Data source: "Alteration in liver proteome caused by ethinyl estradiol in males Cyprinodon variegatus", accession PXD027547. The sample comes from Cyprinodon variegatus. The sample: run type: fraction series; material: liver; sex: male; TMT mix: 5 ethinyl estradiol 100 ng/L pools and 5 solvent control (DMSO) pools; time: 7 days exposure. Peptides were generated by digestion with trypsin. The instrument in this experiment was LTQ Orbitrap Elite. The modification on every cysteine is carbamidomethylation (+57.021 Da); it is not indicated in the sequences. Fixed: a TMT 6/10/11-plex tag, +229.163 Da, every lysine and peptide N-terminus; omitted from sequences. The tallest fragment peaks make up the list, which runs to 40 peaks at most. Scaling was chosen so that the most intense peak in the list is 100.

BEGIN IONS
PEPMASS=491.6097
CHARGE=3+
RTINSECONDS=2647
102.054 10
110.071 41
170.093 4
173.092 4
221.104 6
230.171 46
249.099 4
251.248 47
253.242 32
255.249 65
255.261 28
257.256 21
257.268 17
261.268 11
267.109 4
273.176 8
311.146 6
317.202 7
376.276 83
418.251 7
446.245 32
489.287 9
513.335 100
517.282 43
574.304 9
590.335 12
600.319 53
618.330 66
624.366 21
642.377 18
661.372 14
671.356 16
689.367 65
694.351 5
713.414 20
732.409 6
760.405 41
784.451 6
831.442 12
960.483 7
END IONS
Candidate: SEATAAAEHK (prob. 99%)
Mods: only the fixed ones
Monoisotopic mass: 1471.8037 Da
Error: +2.5 ppm
Explained intensity: 74%
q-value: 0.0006
Protein: phosphoenolpyruvate carboxykinase (GTP) (A0A3Q2FEZ2)
Taxon: Cyprinodon variegatus
Peak annotations:
* 102.054 = imm E
* 110.071 = imm H
* 173.092 = int AT
* 230.171 = tag ion
* 249.099 = int EH-H2O
* 267.109 = int EH
* 317.202 = b1
* 376.276 = y1
* 418.251 = a2
* 446.245 = b2
* 489.287 = a3
* 513.335 = y2
* 517.282 = b3
* 590.335 = a4
* 600.319 = b4-H2O
* 618.330 = b4
* 624.366 = y3-H2O
* 642.377 = y3
* 661.372 = a5
* 671.356 = b5-H2O
* 689.367 = b5
* 713.414 = y4
* 732.409 = a6
* 760.405 = b6
* 784.451 = y5
* 831.442 = b7
* 960.483 = b8